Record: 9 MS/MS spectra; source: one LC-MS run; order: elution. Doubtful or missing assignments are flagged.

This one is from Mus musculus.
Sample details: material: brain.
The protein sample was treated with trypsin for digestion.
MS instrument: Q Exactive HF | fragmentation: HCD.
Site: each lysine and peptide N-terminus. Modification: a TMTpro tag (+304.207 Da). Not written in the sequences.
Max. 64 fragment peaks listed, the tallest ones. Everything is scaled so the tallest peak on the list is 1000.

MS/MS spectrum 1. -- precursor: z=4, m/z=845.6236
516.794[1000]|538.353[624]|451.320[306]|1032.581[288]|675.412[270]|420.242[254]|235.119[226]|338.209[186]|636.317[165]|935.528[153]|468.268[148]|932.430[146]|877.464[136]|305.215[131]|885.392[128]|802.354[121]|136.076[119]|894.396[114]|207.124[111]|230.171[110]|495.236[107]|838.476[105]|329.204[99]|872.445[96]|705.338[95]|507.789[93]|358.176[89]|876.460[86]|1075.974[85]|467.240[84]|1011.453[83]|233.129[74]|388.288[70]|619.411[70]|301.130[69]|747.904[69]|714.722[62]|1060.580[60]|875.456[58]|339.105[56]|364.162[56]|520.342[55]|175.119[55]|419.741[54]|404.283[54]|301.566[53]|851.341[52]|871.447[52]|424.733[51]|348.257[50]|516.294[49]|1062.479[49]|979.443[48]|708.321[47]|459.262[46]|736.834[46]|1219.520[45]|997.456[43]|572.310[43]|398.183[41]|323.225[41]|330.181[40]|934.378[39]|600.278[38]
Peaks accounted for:
  451.320 y1 +K
  538.353 y2 +S
  675.412 y3 +H
  338.209 y3^2
  838.476 y4 +Y
  419.741 y4^2
  935.528 y5 +P
  468.268 y5^2
  1032.581 y6 +P
  516.794 y6^2
  420.242 b1 +D
  636.317 b3 +TD
  520.342 y2-H2O
  329.204 y3-H2O^2
  459.262 y5-H2O^2
  507.789 y6-H2O^2
  572.310 y7-H2O^2
  705.338 b4-H3PO4
  851.341 b13-H3PO4^2
  207.124 int PH-CO
  235.119 int PH
  301.130 int YH
  358.176 int PPY
  364.162 int PHE
  398.183 int PYH
  495.236 int PPYH
  136.076 immonium Y
  305.215 whole tag
Assignment: DTDS[Phospho]TGS[Phospho]PDRDGMPSPHEPPYHSK at M+1 (prob. 50%); alternatively DTDST[Phospho]GS[Phospho]PDRDGMPSPHEPPYHSK at M+1 (prob. 15%); alternatively DTDS[Phospho]T[Phospho]GSPDRDGMPSPHEPPYHSK at M+1 (prob. 10%); alternatively DTDS[Phospho]TGSPDRDGMPS[Phospho]PHEPPYHSK at M+1 (prob. 5%)

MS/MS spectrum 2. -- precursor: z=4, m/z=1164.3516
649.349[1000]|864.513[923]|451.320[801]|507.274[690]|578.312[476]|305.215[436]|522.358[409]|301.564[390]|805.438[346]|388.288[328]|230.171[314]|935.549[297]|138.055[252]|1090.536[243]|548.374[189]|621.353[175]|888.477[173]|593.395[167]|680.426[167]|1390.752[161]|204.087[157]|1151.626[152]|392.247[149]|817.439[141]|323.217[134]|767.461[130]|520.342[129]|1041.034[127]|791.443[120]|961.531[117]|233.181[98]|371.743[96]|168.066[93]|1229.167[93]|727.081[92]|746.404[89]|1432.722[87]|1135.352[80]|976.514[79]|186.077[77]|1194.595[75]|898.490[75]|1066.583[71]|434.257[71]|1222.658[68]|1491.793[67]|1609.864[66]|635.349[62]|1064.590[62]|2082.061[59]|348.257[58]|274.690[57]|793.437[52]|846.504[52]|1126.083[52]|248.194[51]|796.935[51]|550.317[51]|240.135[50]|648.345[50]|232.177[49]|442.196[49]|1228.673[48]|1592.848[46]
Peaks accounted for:
  451.320 y1 +K
  522.358 y2 +A
  593.395 y3 +A
  680.426 y4 +S
  767.461 y5 +S
  864.513 y6 +P
  935.549 y7 +A
  1064.590 y8 +E
  1151.626 y9 +S
  1222.658 y10 +A
  1390.752 y12 +PA
  1491.793 y13 +T
  392.247 b1 +S
  507.274 b2 +D
  578.312 b3 +A
  649.349 b4 +A
  746.404 b5 +P
  817.439 b6 +A
  888.477 b7 +A
  1090.536 b9 +SD
  1609.864 b11 +SK
  805.438 b11^2
  976.514 b15^2
  1041.034 b16^2 +E
  846.504 y6-H2O
  1592.848 b11-NH3
  550.317 a3
  621.353 a4
  240.135 int AAP
  442.196 int PAASD
  520.342 int SK
  305.215 whole tag
Assignment: SDAAPAASDSKPSSAEPAPS[Phospho]SKETPAASEAPSSAAK at M+2 (prob. 40%); alternatively SDAAPAASDSKPSSAEPAPSS[Phospho]KETPAASEAPSSAAK at M+2 (prob. 35%); alternatively SDAAPAASDSKPSSAEPAPSSKET[Phospho]PAASEAPSSAAK at M+2 (prob. 25%)

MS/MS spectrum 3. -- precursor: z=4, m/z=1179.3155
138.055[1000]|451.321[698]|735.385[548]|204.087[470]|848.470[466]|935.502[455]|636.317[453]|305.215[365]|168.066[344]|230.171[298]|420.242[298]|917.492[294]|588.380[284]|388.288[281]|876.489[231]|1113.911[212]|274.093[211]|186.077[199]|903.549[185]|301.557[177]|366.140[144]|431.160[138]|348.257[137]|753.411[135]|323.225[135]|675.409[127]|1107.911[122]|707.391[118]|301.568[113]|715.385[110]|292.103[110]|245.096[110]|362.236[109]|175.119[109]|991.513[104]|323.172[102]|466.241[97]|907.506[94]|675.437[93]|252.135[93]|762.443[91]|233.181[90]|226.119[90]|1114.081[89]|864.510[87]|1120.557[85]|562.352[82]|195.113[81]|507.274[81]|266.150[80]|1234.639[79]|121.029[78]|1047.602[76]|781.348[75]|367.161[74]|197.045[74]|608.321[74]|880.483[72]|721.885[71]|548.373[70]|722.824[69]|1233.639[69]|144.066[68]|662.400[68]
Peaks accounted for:
  451.321 y1 +K
  588.380 y2 +H
  675.409 y3 +S
  762.443 y4 +S
  876.489 y5 +N
  991.513 y6 +D
  1120.557 y7 +E
  1233.639 y8 +L
  715.385 y10^2 +PV
  420.242 b1 +D
  507.274 b2 +S
  636.317 b3 +E
  735.385 b4 +V
  848.470 b5 +L
  935.502 b6 +S
  917.492 b6-H2O
  608.321 a3
  707.391 a4
  907.506 a6
  431.160 int PM[Oxidation]AD
  305.215 whole tag
  1234.639 y8 M+1
Assignment: DSEVLSPM[Oxidation]ADES[Phospho]LAVSHKDSLEAS[Phospho]PVLEDNSSHK at M+2 (prob. 25%); alternatively DSEVLSPM[Oxidation]ADESLAVS[Phospho]HKDSLEAS[Phospho]PVLEDNSSHK at M+2 (prob. 15%); alternatively DSEVLSPM[Oxidation]ADESLAVSHKDS[Phospho]LEAS[Phospho]PVLEDNSSHK at M+2 (prob. 15%); alternatively DSEVLSPM[Oxidation]ADES[Phospho]LAVS[Phospho]HKDSLEASPVLEDNSSHK at M+2 (prob. 10%)

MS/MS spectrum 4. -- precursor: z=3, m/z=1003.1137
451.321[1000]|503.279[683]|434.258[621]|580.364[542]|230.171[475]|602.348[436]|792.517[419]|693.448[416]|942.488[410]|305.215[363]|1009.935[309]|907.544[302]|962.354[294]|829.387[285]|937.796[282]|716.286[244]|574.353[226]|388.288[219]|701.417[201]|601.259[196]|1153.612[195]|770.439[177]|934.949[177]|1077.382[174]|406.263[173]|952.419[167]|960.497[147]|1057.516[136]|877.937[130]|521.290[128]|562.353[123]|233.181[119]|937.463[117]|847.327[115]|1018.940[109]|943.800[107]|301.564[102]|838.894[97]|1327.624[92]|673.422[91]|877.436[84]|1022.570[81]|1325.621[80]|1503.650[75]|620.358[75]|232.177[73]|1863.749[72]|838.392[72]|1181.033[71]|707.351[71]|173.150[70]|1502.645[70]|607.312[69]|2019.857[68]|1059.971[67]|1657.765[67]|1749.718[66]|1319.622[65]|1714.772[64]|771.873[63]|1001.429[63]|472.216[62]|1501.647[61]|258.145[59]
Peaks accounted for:
  451.321 y1 +K
  580.364 y2 +E
  693.448 y3 +L
  792.517 y4 +V
  907.544 y5 +D
  1022.570 y6 +D
  1153.612 y7 +M
  877.436 y12^2
  934.949 y13^2 +D
  434.258 b1 +E
  601.259 b2 +S[Phospho]
  562.353 y2-H2O
  503.279 b2-H3PO4
  602.348 b3-H3PO4
  701.417 b4-H3PO4
  406.263 a1
  472.216 int DRAE
  305.215 whole tag
  877.937 y12^2 M+1
Assignment: ES[Phospho]VVS[Phospho]GDDRAEEDMDDVLEK at M+1 (prob. 99%)
Formula: C105[13C]14H196N26[15N]4O53P2S
Calculated monoisotopic mass: 3005.3111 Da

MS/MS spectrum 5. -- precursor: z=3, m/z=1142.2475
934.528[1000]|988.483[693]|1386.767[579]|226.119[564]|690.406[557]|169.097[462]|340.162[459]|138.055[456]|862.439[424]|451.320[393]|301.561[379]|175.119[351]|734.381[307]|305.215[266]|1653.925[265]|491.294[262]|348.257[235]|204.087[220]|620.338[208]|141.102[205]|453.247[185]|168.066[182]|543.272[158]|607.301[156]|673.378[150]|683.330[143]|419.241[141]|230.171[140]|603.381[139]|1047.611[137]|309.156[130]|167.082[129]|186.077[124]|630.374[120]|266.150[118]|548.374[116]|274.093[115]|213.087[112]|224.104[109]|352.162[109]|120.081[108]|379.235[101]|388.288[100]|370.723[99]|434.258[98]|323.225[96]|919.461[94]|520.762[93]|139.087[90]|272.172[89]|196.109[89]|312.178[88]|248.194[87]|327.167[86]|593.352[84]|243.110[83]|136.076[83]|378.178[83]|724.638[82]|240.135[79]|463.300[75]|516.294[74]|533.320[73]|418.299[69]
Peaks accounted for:
  175.119 y1 +R
  312.178 y2 +H
  593.352 y5 +PAL
  690.406 y6 +P
  419.241 y7^2 +F
  934.528 y8 +P
  1047.611 y9 +L
  1386.767 y12 +PQN
  1653.925 y15 +PAV
  491.294 b1 +W
  620.338 b2 +E
  734.381 b3 +N
  862.439 b4 +Q
  919.461 b5 +G
  673.378 y6-NH3
  988.483 b6-H3PO4
  463.300 a1
  141.102 int AP-CO
  169.097 int AP
  226.119 int PQ
  240.135 int APA
  243.110 int NQ
  266.150 int PPA
  309.156 int PQT-H2O
  327.167 int PQT
  340.162 int PQN
  379.235 int PPAL
  453.247 int PQNL
  516.294 int PPALH
  120.081 immonium F
  305.215 whole tag
Assignment: WENQGS[Phospho]PQTSLSAPAVPQNLPFPPALHR at M+1 (prob. 99%)
Formula: C145[13C]7H233N40[15N]2O46P
Calculated monoisotopic mass: 3422.7097 Da

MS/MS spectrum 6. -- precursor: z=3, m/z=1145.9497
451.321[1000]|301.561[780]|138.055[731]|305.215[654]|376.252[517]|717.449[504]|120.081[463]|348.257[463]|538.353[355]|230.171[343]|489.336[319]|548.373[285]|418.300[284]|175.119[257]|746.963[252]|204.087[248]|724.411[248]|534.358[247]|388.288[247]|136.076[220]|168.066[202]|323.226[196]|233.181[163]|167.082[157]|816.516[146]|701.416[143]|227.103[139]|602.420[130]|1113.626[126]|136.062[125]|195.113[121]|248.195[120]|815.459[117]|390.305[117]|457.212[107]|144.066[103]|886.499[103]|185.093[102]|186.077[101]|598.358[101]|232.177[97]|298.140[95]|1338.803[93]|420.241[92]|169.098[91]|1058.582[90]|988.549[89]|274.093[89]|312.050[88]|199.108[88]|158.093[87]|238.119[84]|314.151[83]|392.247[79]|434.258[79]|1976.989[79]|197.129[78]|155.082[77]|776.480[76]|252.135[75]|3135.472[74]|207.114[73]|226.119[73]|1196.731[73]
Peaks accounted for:
  451.321 y1 +K
  538.353 y2 +S
  701.416 y3 +Y
  815.459 y4 +N
  886.499 y5 +A
  1058.582 y7 +AT
  376.252 b1 +A
  489.336 b2 +L
  602.420 b3 +L
  717.449 b4 +D
  816.516 b5 +V
  1196.731 b8-NH3
  746.963 b11-H3PO4^2
  348.257 a1
  136.076 immonium Y
  305.215 whole tag
Assignment: ALLDVLQRPLS[Phospho]PGNSESLTATANYSK at M+2 (prob. 85%)
Formula: C135[13C]14H248N35[15N]4O50P
Calculated monoisotopic mass: 3432.8151 Da

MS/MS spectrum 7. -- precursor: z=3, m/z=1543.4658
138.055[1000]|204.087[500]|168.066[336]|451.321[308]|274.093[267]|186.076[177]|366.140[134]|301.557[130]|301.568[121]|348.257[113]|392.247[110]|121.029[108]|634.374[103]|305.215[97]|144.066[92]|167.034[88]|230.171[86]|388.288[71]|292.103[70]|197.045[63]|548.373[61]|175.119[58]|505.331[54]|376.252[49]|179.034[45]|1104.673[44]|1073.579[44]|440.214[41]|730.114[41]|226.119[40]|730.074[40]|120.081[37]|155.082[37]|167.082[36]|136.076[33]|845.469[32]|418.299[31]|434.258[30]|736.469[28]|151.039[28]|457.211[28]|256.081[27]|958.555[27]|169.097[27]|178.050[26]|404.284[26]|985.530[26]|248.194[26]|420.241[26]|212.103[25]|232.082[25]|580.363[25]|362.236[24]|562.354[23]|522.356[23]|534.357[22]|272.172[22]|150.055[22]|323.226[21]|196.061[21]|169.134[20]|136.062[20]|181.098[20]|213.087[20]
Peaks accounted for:
  451.321 y1 +K
  736.469 y3 +WV
  1104.673 y7
  392.247 b1 +S
  505.331 b2 +I
  634.374 b3 +E
  845.469 b6 +PGG
  958.555 b7 +I
  1073.579 b8 +D
  305.215 whole tag
Assignment: SIEPGGIDITLSSSLPQAGDS[Phospho]PPEDNKEPGTLWVK at M+1 (prob. 25%); alternatively SIEPGGIDIT[Phospho]LSSSLPQAGDSPPEDN[Deamidated]KEPGTLWVK (prob. 25%); alternatively SIEPGGIDIT[Phospho]LSSSLPQAGDSPPEDNKEPGTLWVK at M+1 (prob. 10%); alternatively SIEPGGIDIT[Phospho]LSSSLPQ[Deamidated]AGDSPPEDNKEPGTLWVK (prob. 10%)

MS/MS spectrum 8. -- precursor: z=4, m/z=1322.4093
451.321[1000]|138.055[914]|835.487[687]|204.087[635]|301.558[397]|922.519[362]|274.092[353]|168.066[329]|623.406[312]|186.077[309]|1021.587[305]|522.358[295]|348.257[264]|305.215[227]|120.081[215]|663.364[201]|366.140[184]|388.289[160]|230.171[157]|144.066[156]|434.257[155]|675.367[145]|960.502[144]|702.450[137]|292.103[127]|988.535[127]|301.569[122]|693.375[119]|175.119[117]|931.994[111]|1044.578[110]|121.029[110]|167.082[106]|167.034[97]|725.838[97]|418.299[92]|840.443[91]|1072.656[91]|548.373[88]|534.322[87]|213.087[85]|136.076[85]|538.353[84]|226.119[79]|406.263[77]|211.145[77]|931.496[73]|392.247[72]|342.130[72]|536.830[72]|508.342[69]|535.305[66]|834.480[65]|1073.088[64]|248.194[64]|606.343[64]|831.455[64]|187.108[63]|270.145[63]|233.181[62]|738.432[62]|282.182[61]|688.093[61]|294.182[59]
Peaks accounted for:
  451.321 y1 +K
  522.358 y2 +A
  623.406 y3 +T
  738.432 y4 +D
  835.487 y5 +P
  922.519 y6 +S
  1021.587 y7 +V
  406.263 b1 +T
  534.322 b2 +Q
  663.364 b3 +E
  831.455 b5 +PA
  960.502 b6 +E
  931.496 b11^2
  1044.578 b13^2 +LL
  1073.088 b14^2 +G
  342.130 int PED
  120.081 immonium F
  305.215 whole tag
  931.994 b11^2 M+1
Assignment: TQEPAEPQKDELLGFTDQSFS[Phospho]PEDAESLSVLSVVSPDTAK at M+2 (prob. 40%); alternatively TQEPAEPQKDELLGFTDQSFSPEDAESLSVLS[Phospho]VVSPDTAK at M+2 (prob. 10%); alternatively TQEPAEPQKDELLGFTDQS[Phospho]FSPEDAESLSVLSVVSPDTAK at M+2 (prob. 10%); alternatively TQEPAEPQKDELLGFTDQSFSPEDAESLS[Phospho]VLSVVSPDTAK at M+2 (prob. 10%)

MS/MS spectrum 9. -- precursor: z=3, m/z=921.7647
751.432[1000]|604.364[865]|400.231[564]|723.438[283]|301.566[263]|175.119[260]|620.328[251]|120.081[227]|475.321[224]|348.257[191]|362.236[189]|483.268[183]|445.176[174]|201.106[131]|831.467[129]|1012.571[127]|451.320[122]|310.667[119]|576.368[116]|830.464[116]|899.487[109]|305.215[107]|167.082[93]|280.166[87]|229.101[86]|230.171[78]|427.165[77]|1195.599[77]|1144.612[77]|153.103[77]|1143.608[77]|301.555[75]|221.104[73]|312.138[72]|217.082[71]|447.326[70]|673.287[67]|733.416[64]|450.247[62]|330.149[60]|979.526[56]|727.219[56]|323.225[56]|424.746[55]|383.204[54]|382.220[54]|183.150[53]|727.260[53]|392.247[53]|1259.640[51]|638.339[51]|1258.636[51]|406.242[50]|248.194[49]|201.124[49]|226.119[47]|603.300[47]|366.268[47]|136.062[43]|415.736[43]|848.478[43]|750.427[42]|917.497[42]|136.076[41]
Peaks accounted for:
  175.119 y1 +R
  400.231 y3 +PQ
  362.236 b1 +G
  475.321 b2 +L
  604.364 b3 +E
  751.432 b4 +F
  848.478 b5 +P
  979.526 b6 +M
  1195.599 b8 +TD
  382.220 y3-H2O
  383.204 y3-NH3
  483.268 y4-H3PO4
  620.328 y5-H3PO4
  310.667 y5-H3PO4^2
  415.736 y7-H3PO4^2
  733.416 b4-H2O
  447.326 a2
  576.368 a3
  723.438 a4
  201.106 int PM-CO
  217.082 int TD
  226.119 int PQ
  229.101 int PM
  312.138 int PMT-H2O
  330.149 int PMT
  445.176 int PMTD
  673.287 int PMTDLD
  120.081 immonium F
  305.215 whole tag
Assignment: GLEFPMTDLDMLS[Phospho]PIHT[Phospho]PQR at M+1 (prob. 90%); alternatively GLEFPMT[Phospho]DLDMLSPIHT[Phospho]PQR at M+1 (prob. 5%)
Formula: C109[13C]7H187N27[15N]2O40P2S2
Calculated monoisotopic mass: 2761.2582 Da